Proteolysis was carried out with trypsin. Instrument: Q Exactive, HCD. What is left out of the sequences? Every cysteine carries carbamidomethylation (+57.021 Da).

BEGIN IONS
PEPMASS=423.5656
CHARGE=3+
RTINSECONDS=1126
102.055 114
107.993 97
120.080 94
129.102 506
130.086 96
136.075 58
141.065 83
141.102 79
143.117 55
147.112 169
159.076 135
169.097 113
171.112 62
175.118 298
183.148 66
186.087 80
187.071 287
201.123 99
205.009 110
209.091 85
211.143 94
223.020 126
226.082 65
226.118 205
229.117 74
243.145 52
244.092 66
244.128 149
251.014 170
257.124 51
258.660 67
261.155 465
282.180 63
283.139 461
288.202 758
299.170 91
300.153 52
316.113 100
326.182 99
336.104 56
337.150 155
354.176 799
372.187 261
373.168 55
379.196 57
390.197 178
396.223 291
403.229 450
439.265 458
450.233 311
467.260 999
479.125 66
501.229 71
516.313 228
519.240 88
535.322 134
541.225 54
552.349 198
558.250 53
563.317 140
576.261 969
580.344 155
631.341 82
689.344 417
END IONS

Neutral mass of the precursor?
1267.675 Da, the result of (m/z minus 1.00728) times 3.

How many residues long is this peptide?
It contains 12 residues.

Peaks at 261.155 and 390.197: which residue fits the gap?
Gap: 129.042 | Match: glutamate (E) | Residue mass: 129.043

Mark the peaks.
imm. E 102.055
y1-H2O 129.102
y1-NH3 130.086
int. PA-CO 141.102
int. LG-CO 143.117
y1 147.112
int. GE-CO 159.076
int. PA 169.097
int. LG 171.112
a2 183.148
int. AN 186.087
int. GE 187.071
b2 211.143
int. EN-H2O 226.082
y2-H2O 243.145
int. EN 244.092
y2-NH3 244.128
int. ANA 257.124
y2 261.155
b3 282.180
int. PAN 283.139
int. NAL 299.170
int. LGE 300.153
int. GEE 316.113
int. PANA 354.176
y3-H2O 372.187
y3-NH3 373.168
b4-NH3 379.196
y3 390.197
b4 396.223
a5 439.265
b5-NH3 450.233
b5 467.260
y4-H2O 501.229
y4 519.240
a6 552.349
y5-H2O 558.250
b6-NH3 563.317
y5 576.261
b6 580.344
y6 689.344

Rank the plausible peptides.
1. LPANALLGEENK | 0.99

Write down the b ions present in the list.
b2, b3, b4, b5 and b6.

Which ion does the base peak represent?
The ion b5 gives the peak at m/z 467.260; it corresponds to the first 5 residues (LPANA), charge 1+.

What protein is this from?
Long-chain specific acyl-CoA dehydrogenase, mitochondrial (Acadl, P51174), residues 268 to 279.